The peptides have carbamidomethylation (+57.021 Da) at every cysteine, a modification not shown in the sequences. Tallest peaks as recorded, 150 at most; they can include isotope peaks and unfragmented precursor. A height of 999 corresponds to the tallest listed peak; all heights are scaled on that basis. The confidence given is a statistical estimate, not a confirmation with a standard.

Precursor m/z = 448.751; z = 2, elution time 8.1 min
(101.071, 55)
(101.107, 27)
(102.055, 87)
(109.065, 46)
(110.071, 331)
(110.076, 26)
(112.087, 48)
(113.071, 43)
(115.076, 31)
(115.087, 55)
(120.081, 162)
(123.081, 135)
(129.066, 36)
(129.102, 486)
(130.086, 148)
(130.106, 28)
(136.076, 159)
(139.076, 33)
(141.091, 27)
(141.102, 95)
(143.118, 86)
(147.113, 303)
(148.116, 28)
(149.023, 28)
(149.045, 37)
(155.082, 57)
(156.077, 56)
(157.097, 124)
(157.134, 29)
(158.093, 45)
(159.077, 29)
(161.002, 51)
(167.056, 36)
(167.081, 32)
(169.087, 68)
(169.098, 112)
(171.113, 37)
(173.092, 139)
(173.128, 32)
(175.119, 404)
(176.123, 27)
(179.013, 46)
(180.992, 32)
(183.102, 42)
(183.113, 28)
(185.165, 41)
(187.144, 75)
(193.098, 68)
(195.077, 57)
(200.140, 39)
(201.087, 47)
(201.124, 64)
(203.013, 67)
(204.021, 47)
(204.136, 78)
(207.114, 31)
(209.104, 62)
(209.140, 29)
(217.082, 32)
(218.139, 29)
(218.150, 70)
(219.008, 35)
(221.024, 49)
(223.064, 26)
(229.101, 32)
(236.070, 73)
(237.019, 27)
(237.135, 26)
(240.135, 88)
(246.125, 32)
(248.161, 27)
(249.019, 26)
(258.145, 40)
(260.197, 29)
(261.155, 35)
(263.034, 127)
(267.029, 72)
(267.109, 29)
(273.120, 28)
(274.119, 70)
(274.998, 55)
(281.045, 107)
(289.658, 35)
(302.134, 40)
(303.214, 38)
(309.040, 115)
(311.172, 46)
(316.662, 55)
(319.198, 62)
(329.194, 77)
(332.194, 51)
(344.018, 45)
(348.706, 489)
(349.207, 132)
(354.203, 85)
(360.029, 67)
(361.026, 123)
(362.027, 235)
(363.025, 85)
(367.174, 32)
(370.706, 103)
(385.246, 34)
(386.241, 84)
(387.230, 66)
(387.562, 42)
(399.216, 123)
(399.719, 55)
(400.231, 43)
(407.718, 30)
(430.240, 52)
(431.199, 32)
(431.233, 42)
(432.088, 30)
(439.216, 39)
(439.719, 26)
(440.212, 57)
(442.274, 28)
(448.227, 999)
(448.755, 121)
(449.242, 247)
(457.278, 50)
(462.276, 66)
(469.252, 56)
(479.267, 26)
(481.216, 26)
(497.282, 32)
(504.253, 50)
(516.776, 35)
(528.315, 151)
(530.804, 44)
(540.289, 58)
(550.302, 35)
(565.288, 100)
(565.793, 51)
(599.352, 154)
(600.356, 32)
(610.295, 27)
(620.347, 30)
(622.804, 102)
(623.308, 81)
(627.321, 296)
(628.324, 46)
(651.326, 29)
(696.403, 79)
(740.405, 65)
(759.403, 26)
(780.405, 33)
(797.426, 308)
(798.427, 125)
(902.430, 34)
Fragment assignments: 147.113 (y1 +K), 261.155 (y2 +N), 332.194 (y3 +A), 469.252 (y4 +H), 540.289 (y5 +A), 627.321 (y6 +S), 740.405 (y7 +L), 370.706 (y7^2), 797.426 (y8 +G), 399.216 (y8^2), 157.097 (b2 +VG), 130.086 (y1-NH3), 610.295 (y6-NH3), 780.405 (y8-NH3), 129.102 (a2), 240.135 (GLS-H2O internal), 258.145 (GLS internal), 367.174 (SAHA internal), 101.107 (K immonium), 110.071 (H immonium), 130.106 (a2+i), 148.116 (y1+i), 399.719 (y8^2+i), 628.324 (y6+i), 798.427 (y8+i)
Candidates: {"VGLSAHANK": 0.99}
Formula: C38H65N13O12
Calculated monoisotopic mass: 895.4876 Da
Intensity explained: 25%
Backbone bonds with an ion: 8 of 8
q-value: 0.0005
Observed mass: 895.487 Da

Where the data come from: For digestion, trypsin was used. Instrument and fragmentation method: Orbitrap Exploris 480, HCD.